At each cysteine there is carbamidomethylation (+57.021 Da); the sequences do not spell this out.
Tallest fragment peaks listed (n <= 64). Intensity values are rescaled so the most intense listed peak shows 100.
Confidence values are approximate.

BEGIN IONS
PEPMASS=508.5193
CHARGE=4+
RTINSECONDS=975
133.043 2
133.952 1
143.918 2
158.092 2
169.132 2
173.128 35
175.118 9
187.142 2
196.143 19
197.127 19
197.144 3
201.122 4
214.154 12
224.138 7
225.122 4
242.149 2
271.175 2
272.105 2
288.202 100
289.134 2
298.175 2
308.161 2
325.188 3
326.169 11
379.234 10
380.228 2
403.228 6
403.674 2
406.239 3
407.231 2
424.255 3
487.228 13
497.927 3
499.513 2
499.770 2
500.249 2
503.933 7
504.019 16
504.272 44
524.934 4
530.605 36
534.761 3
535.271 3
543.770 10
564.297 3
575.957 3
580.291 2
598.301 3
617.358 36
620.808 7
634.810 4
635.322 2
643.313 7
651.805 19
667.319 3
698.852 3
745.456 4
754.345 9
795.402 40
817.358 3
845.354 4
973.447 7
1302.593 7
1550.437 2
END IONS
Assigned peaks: 133.043 immonium C(cam), 158.092 y_1-NH3+, 169.132 internal VP-CO, 173.128 internal TV-CO, 175.118 y_1+, 197.127 internal VP, 201.122 internal TV, 214.154 a_2+, 224.138 b_2-H2O+, 225.122 b_2-NH3+, 242.149 b_2+, 271.175 y_2-NH3+, 288.202 y_2+, 289.134 internal CK, 298.175 internal TVP, 325.188 b_3-H2O+, 326.169 b_3-NH3+, 403.228 y_3+, 424.255 b_4-H2O+, 504.019 precursor-H2O++++, 504.272 y_4+, 530.605 y_14+++, 617.358 y_5+, 698.852 b_13-H2O++, 745.456 y_6+, 795.402 y_14++
Best candidate: QLTVPARDGTSCKLTDLR (0.90)
Modified residues: only the fixed ones | Bonds covered: 8 of 17 | Protein: ADAMTS-like protein 2 (Adamtsl2, Q7TSK7) | Residues: 160-177 | Order not shown by the fragments: Q1-L2, T3-V4, P5-C12

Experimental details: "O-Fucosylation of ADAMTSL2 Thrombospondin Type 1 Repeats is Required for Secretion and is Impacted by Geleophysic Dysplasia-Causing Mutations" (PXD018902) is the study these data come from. The material is from Mus musculus. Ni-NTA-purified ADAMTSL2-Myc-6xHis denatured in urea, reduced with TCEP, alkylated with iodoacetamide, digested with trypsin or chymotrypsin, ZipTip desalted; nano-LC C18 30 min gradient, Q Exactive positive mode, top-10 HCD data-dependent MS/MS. Sample details: strain: HEK293T (expression host); material: purified recombinant ADAMTSL2-Myc-6xHis protein. The protein sample was treated with trypsin for digestion. Fragment spectra were generated by HCD and measured on Q Exactive.